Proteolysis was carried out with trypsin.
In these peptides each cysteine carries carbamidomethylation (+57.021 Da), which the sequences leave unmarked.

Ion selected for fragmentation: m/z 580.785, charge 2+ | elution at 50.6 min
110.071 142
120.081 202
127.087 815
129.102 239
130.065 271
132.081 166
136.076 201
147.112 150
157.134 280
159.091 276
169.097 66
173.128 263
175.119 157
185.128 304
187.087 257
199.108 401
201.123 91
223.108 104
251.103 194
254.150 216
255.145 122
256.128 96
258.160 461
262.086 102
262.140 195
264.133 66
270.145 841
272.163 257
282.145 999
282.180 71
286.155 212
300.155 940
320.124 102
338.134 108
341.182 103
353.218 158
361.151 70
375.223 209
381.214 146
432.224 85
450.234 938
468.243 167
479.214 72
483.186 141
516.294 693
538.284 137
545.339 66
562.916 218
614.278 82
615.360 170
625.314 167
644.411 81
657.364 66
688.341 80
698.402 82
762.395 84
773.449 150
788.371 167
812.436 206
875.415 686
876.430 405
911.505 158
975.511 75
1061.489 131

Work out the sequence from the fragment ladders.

A precursor at m/z 580.785 with charge 2+ means a neutral mass of 1159.555 Da.

With water plus a proton (19.018) as the starting point, the y ladder from the C-terminus reads:
y1 147.112: +128.094 = K
y2 262.140: +115.028 = D
y3 375.223: +113.083 = L/I
y4 538.284: +163.061 = Y
y5 625.314: +87.030 = S
y6 788.371: +163.057 = Y
y7 875.415: +87.044 = S
y8 1061.489: +186.074 = W
The last y ion falls 99.07 short of MH+, which corresponds to V

VWSYSYLDK is the matched peptide, and its calculated mass is 1159.555 Da. The ladders do not distinguish L from I.

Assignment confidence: firm, 99%
Fragment matches:
129.102 → y1-H2O
136.076 → imm. Y
147.112 → y1
159.091 → imm. W
258.160 → a2
262.140 → y2
286.155 → b2
375.223 → y3
538.284 → y4
625.314 → y5
788.371 → y6
875.415 → y7
1061.489 → y8